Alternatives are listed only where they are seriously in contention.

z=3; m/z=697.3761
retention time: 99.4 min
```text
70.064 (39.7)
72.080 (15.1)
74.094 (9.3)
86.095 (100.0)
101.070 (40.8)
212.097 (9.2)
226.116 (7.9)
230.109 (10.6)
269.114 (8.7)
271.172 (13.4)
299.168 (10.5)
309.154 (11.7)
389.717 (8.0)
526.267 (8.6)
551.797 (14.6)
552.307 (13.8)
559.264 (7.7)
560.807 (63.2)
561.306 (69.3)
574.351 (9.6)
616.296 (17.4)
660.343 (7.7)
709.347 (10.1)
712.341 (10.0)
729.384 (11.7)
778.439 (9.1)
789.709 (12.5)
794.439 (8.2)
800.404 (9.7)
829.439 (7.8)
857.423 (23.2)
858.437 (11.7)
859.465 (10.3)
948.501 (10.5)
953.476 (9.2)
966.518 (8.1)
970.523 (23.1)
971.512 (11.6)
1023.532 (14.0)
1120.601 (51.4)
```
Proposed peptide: VAQWMLQIPGATGYIGSIGK, probability 90%
Elemental formula: C96H152N24O26S
Precursor error: +1.6 ppm
Matched intensity: 77%
Cleavages seen: 9 of 19
Source protein: Adenosine kinase (L484_013051, W9SI26)
Residues: 70-89
Precursor neutral mass: 2089.106 Da
Residues the ladder does not order: V1-Q3, W4-M5, A11-T12, G13-Y14, I15-K20
Matched peaks: 574.35 -> y6, 794.44 -> y8, 966.52 -> y10, 1023.53 -> y11, 1120.60 -> y12, 560.81 -> y12 2+, 299.17 -> b3, 616.30 -> b5, 729.38 -> b6, 857.42 -> b7, 970.52 -> b8, 948.50 -> y10-H2O, 551.80 -> y12-H2O 2+, 712.34 -> b6-NH3, 953.48 -> b8-NH3, 271.17 -> a3, 829.44 -> a7, 226.12 -> internal PGA, 70.06 -> imm(P), 72.08 -> imm(V), 86.10 -> imm(L/I), 101.07 -> imm(Q), 561.31 -> y12 2+ isotope

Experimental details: organism=Morus alba. The sample: material: suspension culture cells; extract: total protein, phenol extraction, tryptic digest. Digestion was done with trypsin. Instrument = 6550 iFunnel Q-TOF LC/MS; fragmentation = CID.